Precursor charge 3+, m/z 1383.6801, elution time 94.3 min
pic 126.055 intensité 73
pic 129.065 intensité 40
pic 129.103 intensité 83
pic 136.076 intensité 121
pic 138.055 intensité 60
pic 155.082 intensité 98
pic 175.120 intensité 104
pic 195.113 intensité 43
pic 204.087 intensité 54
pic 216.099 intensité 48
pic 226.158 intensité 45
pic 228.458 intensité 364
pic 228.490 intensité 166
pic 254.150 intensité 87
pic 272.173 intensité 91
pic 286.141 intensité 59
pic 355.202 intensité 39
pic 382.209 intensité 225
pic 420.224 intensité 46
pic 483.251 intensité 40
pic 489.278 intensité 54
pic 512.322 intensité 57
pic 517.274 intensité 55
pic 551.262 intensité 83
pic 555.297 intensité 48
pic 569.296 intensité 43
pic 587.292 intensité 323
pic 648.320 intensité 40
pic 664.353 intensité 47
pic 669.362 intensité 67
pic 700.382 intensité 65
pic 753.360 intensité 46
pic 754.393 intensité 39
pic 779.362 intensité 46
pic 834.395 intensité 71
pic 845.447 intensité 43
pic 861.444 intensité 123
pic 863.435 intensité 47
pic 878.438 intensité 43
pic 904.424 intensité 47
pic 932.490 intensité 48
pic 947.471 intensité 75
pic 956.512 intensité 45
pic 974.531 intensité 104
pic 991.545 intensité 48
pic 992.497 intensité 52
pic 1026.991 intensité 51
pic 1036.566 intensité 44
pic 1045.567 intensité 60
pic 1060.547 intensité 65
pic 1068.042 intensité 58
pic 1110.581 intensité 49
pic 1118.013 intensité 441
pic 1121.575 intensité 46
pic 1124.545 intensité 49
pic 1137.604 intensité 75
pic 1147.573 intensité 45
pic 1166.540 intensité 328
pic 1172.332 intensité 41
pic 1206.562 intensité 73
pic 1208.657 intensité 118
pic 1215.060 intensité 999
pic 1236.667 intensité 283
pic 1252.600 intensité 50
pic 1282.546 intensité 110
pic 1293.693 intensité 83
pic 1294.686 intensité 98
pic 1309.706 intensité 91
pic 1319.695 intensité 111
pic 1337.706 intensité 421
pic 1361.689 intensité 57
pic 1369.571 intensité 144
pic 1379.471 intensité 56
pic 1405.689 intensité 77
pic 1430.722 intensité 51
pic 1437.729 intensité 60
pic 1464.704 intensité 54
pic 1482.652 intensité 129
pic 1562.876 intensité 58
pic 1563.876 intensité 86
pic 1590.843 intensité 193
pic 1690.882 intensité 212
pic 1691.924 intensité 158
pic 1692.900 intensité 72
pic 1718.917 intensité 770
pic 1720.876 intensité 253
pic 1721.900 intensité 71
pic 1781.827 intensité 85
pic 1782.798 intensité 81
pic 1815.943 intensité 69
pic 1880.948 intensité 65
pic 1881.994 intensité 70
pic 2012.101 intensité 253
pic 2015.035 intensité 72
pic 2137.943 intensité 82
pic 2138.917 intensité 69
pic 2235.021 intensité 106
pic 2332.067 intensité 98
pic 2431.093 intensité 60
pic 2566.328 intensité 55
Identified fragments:
136.076,imm. Y
175.120,y1
216.099,internal GGT
254.150,internal PGV
272.173,y2
382.209,internal PGVQ
420.224,internal QPPP
512.322,b4
517.274,internal PPPPQ
551.262,internal PPPQM
569.296,b9^2+
587.292,y5
648.320,internal PPPPQM
669.362,b11^2+
700.382,y6
845.447,y7-18
861.444,b7
863.435,y7
947.471,y8-17
956.512,b8-18
974.531,b8
1045.567,b19-17^2+
1137.604,b9
1236.667,b10
1319.695,b11-18
1337.706,b11
1590.843,b14
1718.917,b15
1781.827,y33-18^2+
1815.943,b16
2431.093,y23
Best match: RLLEGYEIYVTPGVQPPPPQMGEIISCCGGTYLPSMPR, 90%
PTMs: none; Molecular formula: C185H290N46O54S4; Calculated mass: 4148.0243 Da; Precursor mass error: -1.4 ppm; Explained intensity: 36%; Bonds covered: 14 of 37; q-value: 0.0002; Source protein: Mediator of DNA damage checkpoint protein 1 (MDC1, Q14676); Protein positions: 1994-2031; Protein's organism: Homo sapiens; Residues whose order the peaks leave open: R1-E4, G5-E7, P12-V14, P17-T31, P34-M36

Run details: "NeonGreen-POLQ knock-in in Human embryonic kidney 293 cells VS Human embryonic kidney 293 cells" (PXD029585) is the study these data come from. The sample analysed here came from Homo sapiens. The sample: strain: HEK-293T; material: nuclear extract; extract: mNeonGreen-Trap immunoprecipitation. The proteins were cleaved with trypsin. How were the spectra acquired? On Orbitrap Exploris 480, using HCD.